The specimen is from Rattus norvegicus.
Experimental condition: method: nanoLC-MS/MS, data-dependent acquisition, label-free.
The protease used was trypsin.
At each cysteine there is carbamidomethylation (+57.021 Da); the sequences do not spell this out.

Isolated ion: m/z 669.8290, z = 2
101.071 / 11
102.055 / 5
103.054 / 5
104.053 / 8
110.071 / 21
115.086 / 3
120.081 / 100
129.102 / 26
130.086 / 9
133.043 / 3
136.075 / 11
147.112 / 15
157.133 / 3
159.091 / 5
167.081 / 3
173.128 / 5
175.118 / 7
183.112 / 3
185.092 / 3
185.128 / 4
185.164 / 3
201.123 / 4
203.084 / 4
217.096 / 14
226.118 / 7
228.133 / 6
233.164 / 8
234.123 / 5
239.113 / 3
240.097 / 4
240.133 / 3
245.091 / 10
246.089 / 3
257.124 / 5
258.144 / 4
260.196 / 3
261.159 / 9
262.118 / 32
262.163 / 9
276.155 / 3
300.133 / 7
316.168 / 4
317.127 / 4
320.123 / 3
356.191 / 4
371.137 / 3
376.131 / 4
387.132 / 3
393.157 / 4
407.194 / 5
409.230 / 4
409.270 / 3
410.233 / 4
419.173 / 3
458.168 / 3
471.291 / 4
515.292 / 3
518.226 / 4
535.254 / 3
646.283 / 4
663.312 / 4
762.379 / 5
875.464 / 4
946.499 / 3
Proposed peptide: FNMALVQQMEK (prob. 99%)
Formula: C58H95N15O17S2
Error: -2.8 ppm
Intensity explained: 63%
From protein: Apolipoprotein A-IV (Apoa4, P02651)
Residues: 314-324
Neutral mass: 1337.643 Da
Stretches of unproven order: F1-N2
Fragment annotation:
m/z 147.112: y1
m/z 276.155: y2
m/z 407.194: y3
m/z 535.254: y4
m/z 663.312: y5
m/z 762.379: y6
m/z 875.464: y7
m/z 946.499: y8
m/z 262.118: b2
m/z 393.157: b3
m/z 129.102: y1-H2O
m/z 130.086: y1-NH3
m/z 258.144: y2-H2O
m/z 518.226: y4-NH3
m/z 646.283: y5-NH3
m/z 245.091: b2-NH3
m/z 376.131: b3-NH3
m/z 234.123: a2
m/z 157.133: int(AL-CO)
m/z 185.128: int(AL)
m/z 203.084: int(MA)
m/z 228.133: int(VQ)
m/z 246.089: int(NM)
m/z 257.124: int(QQ)
m/z 316.168: int(MAL)
m/z 317.127: int(NMA)
m/z 356.191: int(VQQ)
m/z 101.071: imm(Q)
m/z 102.055: imm(E)
m/z 104.053: imm(M)
m/z 120.081: imm(F)